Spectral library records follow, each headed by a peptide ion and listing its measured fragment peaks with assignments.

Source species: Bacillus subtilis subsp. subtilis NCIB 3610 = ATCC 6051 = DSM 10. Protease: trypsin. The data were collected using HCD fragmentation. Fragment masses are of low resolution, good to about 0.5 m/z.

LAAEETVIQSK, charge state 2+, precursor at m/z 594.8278
201.2 <48>
211.1 <12>
213.1 <13>
234.2 <39> y(2)
241.1 <13>
242.2 <18>
256.1 <44> b(3)
257.1 <17>
259.1 <15>
272.1 <20>
312.1 <22>
314.1 <17>
329.2 <17>
330.2 <31>
342.1 <14>
344.2 <36>
345.2 <44>
346.1 <25>
354.2 <17>
357.1 <14> a(4)
362.1 <81> y(3)
371.2 <53>
372.2 <36>
385.1 <22> b(4)
401.1 <19>
413.2 <15>
431.2 <13>
441.1 <18>
457.2 <17> y(4)-H2O
458.2 <16>
459.1 <14>
474.1 <16>
475.3 <100> y(4)
476.3 <23> y(4)+i
484.2 <14>
496.2 <14> b(5)-H2O
502.3 <18>
512.2 <23>
530.2 <22>
574.3 <36> y(5)
577.2 <15>
583.2 <13>
585.9 <19> prec-H2O(2+)
587.2 <16> a(6)
588.4 <13>
675.3 <70> y(6)
676.2 <12> y(6)+i
717.3 <17>
786.3 <17>
804.3 <71> y(7)
805.3 <26> y(7)+i
817.4 <19>
818.3 <32>
846.2 <14>
915.4 <25>
916.3 <12>
932.4 <28>
933.4 <96> y(8)
934.4 <39> y(8)+i
986.6 <19>
1004.5 <97> y(9)
1005.5 <45> y(9)+i
1075.5 <36> y(10)
1076.6 <21> y(10)+i
Conf.: confident

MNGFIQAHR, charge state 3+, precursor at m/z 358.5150
200.9 <53>
202.0 <17>
203.1 <24>
212.1 <21>
213.1 <17>
214.1 <17>
215.1 <27>
226.1 <15>
227.1 <18>
228.1 <18>
229.1 <39>
231.0 <18>
232.1 <15>
233.1 <42>
240.8 <33>
242.1 <20>
243.1 <23>
244.1 <38>
245.1 <33>
246.1 <31>
247.4 <32>
257.2 <17>
258.1 <17>
260.3 <26>
261.1 <17>
274.2 <16>
281.0 <18>
285.1 <19>
294.2 <18>
295.5 <35>
301.9 <35>
303.1 <21>
312.3 <52> y(2)
313.3 <20>
319.2 <38>
319.9 <14>
329.3 <17>
340.1 <31>
341.1 <24>
342.1 <17>
343.2 <36>
345.2 <21>
350.0 <17>
365.1 <17>
371.2 <16>
383.3 <89> y(3)
384.2 <17> y(3)+i
400.2 <99>
408.2 <28>
456.1 <16>
487.1 <14>
494.2 <29>
511.2 <100> y(4)
512.2 <37> y(4)+i
514.2 <55>
531.2 <15>
539.2 <23>
585.3 <48>
596.2 <17>
601.3 <15>
602.2 <62>
603.2 <32>
613.2 <24>
624.3 <78> y(5)
Conf.: confident

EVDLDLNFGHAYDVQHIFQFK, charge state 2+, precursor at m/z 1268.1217
201.1 <15> a(2)
229.2 <20> b(2)
276.1 <23> y(2)-H2O
294.2 <31> y(2)
326.2 <22> b(3)-H2O
344.1 <45> b(3)
345.1 <12>
404.1 <19> y(3)-H2O
405.1 <28>
406.0 <9>
422.2 <32> y(3)
423.2 <21>
439.2 <9> b(4)-H2O
457.1 <14> b(4)
526.3 <15>
554.2 <29> b(5)-H2O
555.1 <9> b(5)-H2O+i
569.2 <100> y(4)
570.2 <38> y(4)+i
571.1 <8>
572.3 <27> b(5)
586.0 <13>
642.1 <9>
682.4 <39> y(5)
683.4 <13> y(5)+i
685.1 <20>
686.1 <12>
756.3 <9>
799.2 <12>
801.4 <9> y(6)-H2O
819.3 <32> y(6)
820.4 <18> y(6)+i
869.0 <8> y(14)(2+)
913.9 <11>
918.6 <16>
926.3 <18>
927.2 <15>
928.1 <28>
930.3 <16>
947.4 <20> y(7)
948.5 <10> y(7)+i
975.7 <19>
982.7 <43> y(16)(2+)
983.4 <19>
984.3 <20>
1040.6 <15>
1046.5 <18> y(8)
1047.7 <22>
1049.2 <9>
1057.7 <31> b(18)(2+)
1066.8 <10>
1097.0 <48> y(18)(2+)
1112.3 <10>
1113.3 <27>
1122.1 <51>
1140.5 <20> b(10)
1141.5 <13> b(10)+i
1146.6 <10>
1154.6 <17>
1161.6 <14> y(9)
1162.5 <12> y(9)+i
1163.4 <8>
1187.1 <8>
1195.8 <33>
Conf.: confident

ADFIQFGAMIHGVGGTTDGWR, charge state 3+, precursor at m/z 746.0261
201.0 <18>
227.1 <24>
228.1 <24>
233.2 <33>
242.1 <22>
243.0 <19>
244.1 <20>
245.1 <21>
248.2 <19>
259.1 <18>
260.1 <20>
276.2 <24>
284.1 <19>
288.2 <17> b(5)(2+)
302.1 <28>
314.2 <21>
334.1 <100> b(3)
335.1 <25>
359.2 <19>
377.2 <18>
387.1 <33>
389.1 <17>
401.2 <32>
402.1 <17>
418.2 <80> y(3)
419.2 <40>
445.1 <18>
447.2 <20> b(4)
501.3 <27>
502.5 <17>
516.3 <70>
517.1 <21>
518.2 <20>
530.3 <20>
536.2 <18>
546.1 <17>
560.1 <31>
571.6 <21> y(11)(2+)
572.3 <45>
583.2 <18>
682.5 <38>
693.9 <17> y(13)(2+)
718.3 <28>
728.3 <44>
729.6 <41> y(14)(2+)
757.7 <33> y(15)(2+)
758.5 <38>
821.3 <53>
822.3 <17>
831.9 <97>
849.3 <68> y(8)
850.3 <17>
886.7 <49>
887.6 <81>
889.2 <19>
895.8 <55> y(17)(2+)
934.4 <28>
948.4 <19> y(9)
1005.4 <73> y(10)
1006.4 <56> y(10)+i
1031.5 <57> b(20)(2+)
1032.8 <23>
1142.5 <43> y(11)
1143.4 <45>
Conf.: confident